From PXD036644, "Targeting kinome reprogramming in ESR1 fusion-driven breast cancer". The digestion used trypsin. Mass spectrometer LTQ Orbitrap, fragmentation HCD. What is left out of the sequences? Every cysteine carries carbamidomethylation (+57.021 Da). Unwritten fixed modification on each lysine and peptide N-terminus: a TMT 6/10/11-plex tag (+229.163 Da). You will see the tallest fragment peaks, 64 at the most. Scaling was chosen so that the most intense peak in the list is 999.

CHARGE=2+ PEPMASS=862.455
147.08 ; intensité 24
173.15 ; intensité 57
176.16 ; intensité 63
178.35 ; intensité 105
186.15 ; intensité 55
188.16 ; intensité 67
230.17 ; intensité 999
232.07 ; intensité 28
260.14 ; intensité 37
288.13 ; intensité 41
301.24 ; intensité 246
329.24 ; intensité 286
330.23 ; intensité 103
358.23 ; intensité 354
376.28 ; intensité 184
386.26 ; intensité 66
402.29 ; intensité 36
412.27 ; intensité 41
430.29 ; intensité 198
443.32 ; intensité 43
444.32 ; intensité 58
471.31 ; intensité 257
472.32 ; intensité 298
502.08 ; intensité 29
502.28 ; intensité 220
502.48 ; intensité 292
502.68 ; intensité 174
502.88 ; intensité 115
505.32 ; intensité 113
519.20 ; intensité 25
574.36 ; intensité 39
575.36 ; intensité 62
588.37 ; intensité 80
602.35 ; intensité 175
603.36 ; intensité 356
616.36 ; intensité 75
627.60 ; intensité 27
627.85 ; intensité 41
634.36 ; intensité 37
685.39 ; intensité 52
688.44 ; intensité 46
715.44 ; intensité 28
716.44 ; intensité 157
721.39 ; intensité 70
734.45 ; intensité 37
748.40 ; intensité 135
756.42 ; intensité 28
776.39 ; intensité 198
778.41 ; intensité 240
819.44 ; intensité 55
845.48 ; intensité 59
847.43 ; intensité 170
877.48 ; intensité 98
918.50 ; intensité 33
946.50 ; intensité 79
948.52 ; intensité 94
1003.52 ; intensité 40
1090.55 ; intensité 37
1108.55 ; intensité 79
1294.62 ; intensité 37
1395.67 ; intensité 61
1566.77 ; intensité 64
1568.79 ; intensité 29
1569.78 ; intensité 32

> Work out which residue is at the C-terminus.
Lysine, written K.

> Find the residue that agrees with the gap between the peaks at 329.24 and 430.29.
Subtraction gives 101.05, which matches the residue mass of threonine (T) (101.05).

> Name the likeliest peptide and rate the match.
VTWCAVGSEEK - 99%

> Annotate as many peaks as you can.
230.17: tag ion; 301.24: a1; 329.24: b1; 376.28: y1; 402.29: a2; 412.27: b2-H2O; 430.29: b2; 505.32: y2; 519.20: int TWCA; 588.37: a3; 616.36: b3; 634.36: y3; 721.39: y4; 748.40: a4; 776.39: b4; 778.41: y5; 819.44: a5; 847.43: b5; 877.48: y6; 918.50: a6; 946.50: b6; 948.52: y7; 1003.52: b7; 1090.55: b8; 1108.55: y8; 1294.62: y9; 1395.67: y10

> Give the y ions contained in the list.
y1, y2, y3, y4, y5, y6, y7, y8, y9 and y10.

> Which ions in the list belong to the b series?
b1, b2, b3, b4, b5, b6, b7 and b8.

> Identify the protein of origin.
Lactotransferrin (Ltf, P08071, Mus musculus), residues 363 to 373.